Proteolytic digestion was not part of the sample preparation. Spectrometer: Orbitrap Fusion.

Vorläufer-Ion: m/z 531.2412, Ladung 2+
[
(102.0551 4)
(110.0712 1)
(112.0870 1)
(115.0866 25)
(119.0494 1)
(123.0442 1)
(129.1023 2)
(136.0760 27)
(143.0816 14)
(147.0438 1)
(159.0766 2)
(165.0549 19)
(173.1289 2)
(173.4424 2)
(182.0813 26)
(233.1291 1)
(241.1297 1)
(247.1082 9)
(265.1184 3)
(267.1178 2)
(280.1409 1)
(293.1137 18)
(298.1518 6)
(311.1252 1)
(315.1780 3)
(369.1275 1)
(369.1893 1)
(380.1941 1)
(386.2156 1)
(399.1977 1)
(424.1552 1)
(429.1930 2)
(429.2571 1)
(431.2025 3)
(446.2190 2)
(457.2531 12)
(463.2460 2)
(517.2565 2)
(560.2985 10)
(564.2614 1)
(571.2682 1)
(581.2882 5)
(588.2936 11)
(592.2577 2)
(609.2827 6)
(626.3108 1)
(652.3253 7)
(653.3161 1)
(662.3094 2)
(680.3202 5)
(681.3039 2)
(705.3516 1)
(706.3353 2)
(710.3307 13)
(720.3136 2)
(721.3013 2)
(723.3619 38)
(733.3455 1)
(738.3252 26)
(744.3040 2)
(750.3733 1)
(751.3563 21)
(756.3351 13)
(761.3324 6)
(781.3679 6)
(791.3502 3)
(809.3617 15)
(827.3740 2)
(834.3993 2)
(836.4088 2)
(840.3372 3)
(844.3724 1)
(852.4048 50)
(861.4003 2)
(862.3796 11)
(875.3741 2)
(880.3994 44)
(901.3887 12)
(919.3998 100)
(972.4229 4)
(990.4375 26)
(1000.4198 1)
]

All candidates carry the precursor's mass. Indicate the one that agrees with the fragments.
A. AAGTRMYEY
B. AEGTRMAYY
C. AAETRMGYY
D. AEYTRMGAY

Option A. Matched ions (b and y): 11 for A, 5 for B, 5 for C and 6 for D.

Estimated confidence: 99%
Labelled peaks:
182.0813	y1+
311.1252	y2+
761.3324	y5+
862.3796	y6+
919.3998	y7+
990.4375	y8+
143.0816	b2+
457.2531	b5+
588.2936	b6+
751.3563	b7+
880.3994	b8+
293.1137	y2-H2O+
744.3040	y5-NH3+
844.3724	y6-H2O+
901.3887	y7-H2O+
972.4229	y8-H2O+
571.2682	b6-NH3+
733.3455	b7-H2O+
115.0866	a2+
429.2571	a5+
560.2985	a6+
723.3619	a7+
852.4048	a8+
159.0766	internal-GT
315.1780	internal-GTR
386.2156	internal-AGTR
424.1552	internal-MYE
446.2190	internal-GTRM
102.0551	imm E
112.0870	imm R-NH3
136.0760	imm Y